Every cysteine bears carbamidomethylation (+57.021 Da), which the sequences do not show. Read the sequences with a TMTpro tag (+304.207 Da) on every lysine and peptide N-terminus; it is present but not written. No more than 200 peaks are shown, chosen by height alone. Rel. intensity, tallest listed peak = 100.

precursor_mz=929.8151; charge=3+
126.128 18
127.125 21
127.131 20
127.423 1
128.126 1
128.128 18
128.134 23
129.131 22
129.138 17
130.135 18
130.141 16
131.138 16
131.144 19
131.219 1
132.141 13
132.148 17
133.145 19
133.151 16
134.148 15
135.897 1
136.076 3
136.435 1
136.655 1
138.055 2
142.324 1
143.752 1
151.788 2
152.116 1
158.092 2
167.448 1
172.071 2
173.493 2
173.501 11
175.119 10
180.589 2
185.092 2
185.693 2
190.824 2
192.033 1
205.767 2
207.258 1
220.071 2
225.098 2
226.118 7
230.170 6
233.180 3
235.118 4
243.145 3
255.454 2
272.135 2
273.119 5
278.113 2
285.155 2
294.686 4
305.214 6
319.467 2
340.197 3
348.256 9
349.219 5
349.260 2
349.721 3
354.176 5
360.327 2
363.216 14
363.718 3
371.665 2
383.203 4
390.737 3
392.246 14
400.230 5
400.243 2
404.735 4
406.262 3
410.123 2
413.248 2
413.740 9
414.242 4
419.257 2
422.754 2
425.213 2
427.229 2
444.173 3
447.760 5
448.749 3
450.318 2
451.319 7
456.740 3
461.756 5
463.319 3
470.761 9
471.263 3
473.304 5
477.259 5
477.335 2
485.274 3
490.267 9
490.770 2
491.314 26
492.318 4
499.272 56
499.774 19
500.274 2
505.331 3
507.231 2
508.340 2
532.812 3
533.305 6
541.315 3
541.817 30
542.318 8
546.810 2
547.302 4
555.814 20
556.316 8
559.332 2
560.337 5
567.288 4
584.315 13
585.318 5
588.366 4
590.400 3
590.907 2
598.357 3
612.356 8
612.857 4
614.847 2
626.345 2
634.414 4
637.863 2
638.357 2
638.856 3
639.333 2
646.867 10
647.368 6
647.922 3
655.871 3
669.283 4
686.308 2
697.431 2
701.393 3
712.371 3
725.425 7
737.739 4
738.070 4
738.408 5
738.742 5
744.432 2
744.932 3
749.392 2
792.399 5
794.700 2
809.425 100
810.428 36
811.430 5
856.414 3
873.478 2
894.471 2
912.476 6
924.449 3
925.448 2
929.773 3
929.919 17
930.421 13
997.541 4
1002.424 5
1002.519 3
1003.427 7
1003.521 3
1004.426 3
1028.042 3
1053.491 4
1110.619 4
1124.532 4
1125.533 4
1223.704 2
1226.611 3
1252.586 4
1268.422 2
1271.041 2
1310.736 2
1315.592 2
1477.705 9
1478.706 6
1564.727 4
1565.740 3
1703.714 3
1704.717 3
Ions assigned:
reporter ion: 126.128
reporter ion: 127.125
reporter ion: 127.131
reporter ion: 128.126
reporter ion: 128.128
reporter ion: 128.134
reporter ion: 129.131
reporter ion: 129.138
reporter ion: 130.135
reporter ion: 130.141
reporter ion: 131.138
reporter ion: 131.144
reporter ion: 132.141
reporter ion: 132.148
reporter ion: 133.145
reporter ion: 133.151
reporter ion: 134.148
y1-NH3: 158.092
int NG: 172.071
y1: 175.119
int SP: 185.092
int PQ: 226.118
int PH: 235.118
int TNG: 273.119
int NGL: 285.155
cleaved tag: 305.214
int PQQ: 354.176
b4++: 363.216
b4++ 13C: 363.718
y3-NH3: 383.203
b1: 392.246
y3: 400.230
b5-H2O++: 404.735
b5++: 413.740
b5++ 13C: 414.242
int PQQA: 425.213
int QAED: 444.173
b6-H2O++: 461.756
a2: 463.319
b6++: 470.761
b6++ 13C: 471.263
b2-H2O: 473.304
b7-H2O++: 490.267
b7-H2O++ 13C: 490.770
b2: 491.314
b2 13C: 492.318
b7++: 499.272
b7++ 13C: 499.774
b7++ 13C2: 500.274
int PHTNG: 507.231
b8-H2O++: 546.810
b8-NH3++: 547.302
b8++: 555.814
b8++ 13C: 556.316
y5-NH3: 567.288
y5: 584.315
y5 13C: 585.318
b3: 588.366
b9++: 612.356
b9++ 13C: 612.857
b10-H2O++: 646.867
b10-H2O++ 13C: 647.368
b10++: 655.871
int PQQAED: 669.283
a4: 697.431
y7: 712.371
b4: 725.425
y8-NH3: 792.399
y8: 809.425
y8 13C: 810.428
y8 13C2: 811.430
y9: 924.449
y9 13C: 925.448
b7: 997.541
y10: 1053.491
b8: 1110.619
y11: 1124.532
y11 13C: 1125.533
b9: 1223.704
y12: 1252.586
b10: 1310.736
y14: 1477.705
y14 13C: 1478.706
y15: 1564.727
y15 13C: 1565.740
Peptide: SVPHTNGLLSPQQAEDPGAPSPQR
Confidence: high
Close rivals: none
Calculated monoisotopic mass: 2786.4272 Da | Mass error: -1.3 ppm | Matched intensity: 71% | Backbone bonds with an ion: 19 of 23 | Protein: T-box brain transcription factor 1 (Tbr1, D4A6N8) | Location: 460-483 | Observed mass: 2786.423 Da

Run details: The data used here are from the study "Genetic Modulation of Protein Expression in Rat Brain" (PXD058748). Origin (species): Rattus norvegicus. Recorded for this sample: material: whole brain. Proteolysis: trypsin. Fragment spectra were generated by HCD and measured on Orbitrap Fusion.